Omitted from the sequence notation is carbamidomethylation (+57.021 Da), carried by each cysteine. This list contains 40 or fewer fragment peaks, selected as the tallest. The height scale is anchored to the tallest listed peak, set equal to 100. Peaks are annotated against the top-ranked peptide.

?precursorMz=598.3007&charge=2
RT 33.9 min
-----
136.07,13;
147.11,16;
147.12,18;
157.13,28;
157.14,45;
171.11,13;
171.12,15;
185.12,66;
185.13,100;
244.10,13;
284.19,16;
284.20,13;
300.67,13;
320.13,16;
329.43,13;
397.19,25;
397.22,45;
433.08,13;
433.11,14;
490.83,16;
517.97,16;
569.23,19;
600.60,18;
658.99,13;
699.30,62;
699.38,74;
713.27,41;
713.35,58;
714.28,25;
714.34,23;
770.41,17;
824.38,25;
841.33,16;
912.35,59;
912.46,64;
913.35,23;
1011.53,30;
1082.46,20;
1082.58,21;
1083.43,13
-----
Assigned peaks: 185.13 = b2; 912.46 = y9; 713.35 = y7; 157.14 = a2; 397.22 = y3; 1011.53 = y10; 824.38 = y8-NH3; 714.28 = y7 iso1; 913.35 = y9 iso1; 1082.58 = y11; 569.23 = y5; 147.12 = y1; 284.19 = b3; 841.33 = y8; 1083.43 = y11 iso1; 136.07 = imm. Y
Proposed peptide: IAVAQGSGN[+0.9840]SYK, very strong
PTMs: deamidation on N9; Chemical formula: C51H82N14O19; Calculated mass: 1194.5881 Da; Stretches of unproven order: G6-S7, G8-N9, S10-Y11

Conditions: Proteolysis: trypsin. What were the spectra measured on? Orbitrap Fusion Lumos. Fragment masses are of low resolution, good to about 0.5 m/z.